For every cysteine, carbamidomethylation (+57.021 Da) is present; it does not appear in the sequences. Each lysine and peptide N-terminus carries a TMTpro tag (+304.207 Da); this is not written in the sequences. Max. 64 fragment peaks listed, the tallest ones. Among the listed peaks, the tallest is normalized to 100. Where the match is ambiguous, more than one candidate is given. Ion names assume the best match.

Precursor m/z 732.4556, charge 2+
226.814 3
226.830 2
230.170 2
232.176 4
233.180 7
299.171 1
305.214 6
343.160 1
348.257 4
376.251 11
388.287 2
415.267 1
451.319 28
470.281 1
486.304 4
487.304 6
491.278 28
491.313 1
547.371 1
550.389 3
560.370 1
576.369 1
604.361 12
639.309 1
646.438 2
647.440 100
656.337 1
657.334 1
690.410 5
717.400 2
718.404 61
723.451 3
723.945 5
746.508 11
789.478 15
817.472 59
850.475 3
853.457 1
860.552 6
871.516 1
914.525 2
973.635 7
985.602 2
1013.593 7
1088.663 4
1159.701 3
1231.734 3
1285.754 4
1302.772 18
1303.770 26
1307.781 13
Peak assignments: y1 +K (451.319) | y2 +V (550.389) | y3 +P (647.440) | y4 +V (746.508) | y5 +N (860.552) | y6 +L (973.635) | y7 +D (1088.663) | b1 +A (376.251) | b2 +D (491.278) | b3 +L (604.361) | b4 +N (718.404) | b5 +V (817.472) | b6 +P (914.525) | b7 +V (1013.593) | a1 (348.257) | a3 (576.369) | a4 (690.410) | a5 (789.478) | a7 (985.602) | p-H2O²⁺ (723.451) | p-NH3²⁺ (723.945) | internal-DLN (343.160) | cleaved tag (305.214)
Plausible peptides:
  ADLNVPVK (99%)
Chemical formula: C54[13C]14H116N12[15N]4O18 | Share of listed intensity explained: 77% | Bonds covered: 7 of 7 | Observed mass: 1462.897 Da | Order taken from the database: none

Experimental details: Proteolysis: trypsin. Spectra were acquired on Orbitrap Fusion Lumos.